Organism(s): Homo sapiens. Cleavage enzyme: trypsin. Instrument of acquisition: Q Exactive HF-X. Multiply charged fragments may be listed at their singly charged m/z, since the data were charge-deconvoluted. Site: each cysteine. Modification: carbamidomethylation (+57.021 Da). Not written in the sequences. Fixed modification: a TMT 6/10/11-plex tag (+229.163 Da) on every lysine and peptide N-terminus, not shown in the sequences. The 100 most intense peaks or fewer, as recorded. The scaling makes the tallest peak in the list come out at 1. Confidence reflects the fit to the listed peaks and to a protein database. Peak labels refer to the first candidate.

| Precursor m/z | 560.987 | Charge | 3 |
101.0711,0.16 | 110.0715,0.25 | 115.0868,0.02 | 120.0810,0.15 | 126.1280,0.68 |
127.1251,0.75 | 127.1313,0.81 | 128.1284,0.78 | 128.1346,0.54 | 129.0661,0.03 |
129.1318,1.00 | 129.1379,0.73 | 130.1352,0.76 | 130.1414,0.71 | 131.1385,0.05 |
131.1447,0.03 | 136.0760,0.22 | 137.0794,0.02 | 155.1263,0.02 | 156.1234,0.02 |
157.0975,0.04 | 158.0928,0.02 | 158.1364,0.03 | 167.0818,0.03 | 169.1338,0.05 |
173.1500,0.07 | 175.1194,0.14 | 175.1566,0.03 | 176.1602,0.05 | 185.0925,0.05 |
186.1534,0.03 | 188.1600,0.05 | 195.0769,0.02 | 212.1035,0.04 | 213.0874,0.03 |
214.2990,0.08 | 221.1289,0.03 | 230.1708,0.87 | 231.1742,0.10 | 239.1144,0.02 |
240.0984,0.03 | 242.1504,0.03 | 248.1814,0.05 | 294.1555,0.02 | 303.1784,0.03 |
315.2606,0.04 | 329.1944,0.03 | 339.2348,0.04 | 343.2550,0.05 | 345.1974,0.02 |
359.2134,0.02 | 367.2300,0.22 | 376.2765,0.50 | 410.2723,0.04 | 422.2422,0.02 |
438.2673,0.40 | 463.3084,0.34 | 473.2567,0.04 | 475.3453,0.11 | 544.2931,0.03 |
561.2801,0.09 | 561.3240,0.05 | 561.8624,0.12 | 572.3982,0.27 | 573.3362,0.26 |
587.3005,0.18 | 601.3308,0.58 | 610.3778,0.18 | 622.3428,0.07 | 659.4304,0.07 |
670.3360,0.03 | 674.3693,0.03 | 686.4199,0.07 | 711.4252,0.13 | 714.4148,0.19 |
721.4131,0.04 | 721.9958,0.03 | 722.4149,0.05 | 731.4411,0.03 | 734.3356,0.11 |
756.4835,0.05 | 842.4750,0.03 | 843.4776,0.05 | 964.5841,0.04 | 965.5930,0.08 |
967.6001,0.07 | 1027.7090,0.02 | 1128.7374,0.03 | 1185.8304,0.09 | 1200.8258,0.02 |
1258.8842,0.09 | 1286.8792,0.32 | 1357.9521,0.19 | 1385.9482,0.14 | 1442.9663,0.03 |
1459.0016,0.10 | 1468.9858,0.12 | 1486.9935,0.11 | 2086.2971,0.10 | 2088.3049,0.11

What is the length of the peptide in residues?
10 amino acid residues.

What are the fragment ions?
376.2765 = y_1, 463.3084 = y_2, 610.3778 = y_3, 711.4252 = y_4, 622.3428 = y_8²⁺, 367.2300 = b_1, 438.2673 = b_2, 601.3308 = b_3, 714.4148 = b_4, 842.4750 = b_5, 339.2348 = a_1, 410.2723 = a_2, 573.3362 = a_3, 686.4199 = a_4, 242.1504 = internal LQ, 101.0711 = imm. Q, 110.0715 = imm. H, 120.0810 = imm. F, 136.0760 = imm. Y, 230.1708 = whole tag, 126.1280 = tag reporter, 127.1251 = tag reporter, 127.1313 = tag reporter, 128.1284 = tag reporter, 128.1346 = tag reporter, 129.1318 = tag reporter, 129.1379 = tag reporter, 130.1352 = tag reporter, 130.1414 = tag reporter, 131.1385 = tag reporter, 131.1447 = tag reporter, 137.0794 = imm. Y iso1, 231.1742 = whole tag iso1

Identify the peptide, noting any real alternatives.
1) HAYLQQTFSK [99%]

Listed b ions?
b1, b2, b3, b4 and b5.

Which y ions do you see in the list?
y1, y2, y3, y4 and y8.

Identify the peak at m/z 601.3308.
m/z 601.3308 = b_3; the first 3 residues (HAY), charge 1+.

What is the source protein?
Chondroitin sulfate synthase 1 (CHSY1, Q86X52), residues 470 to 479.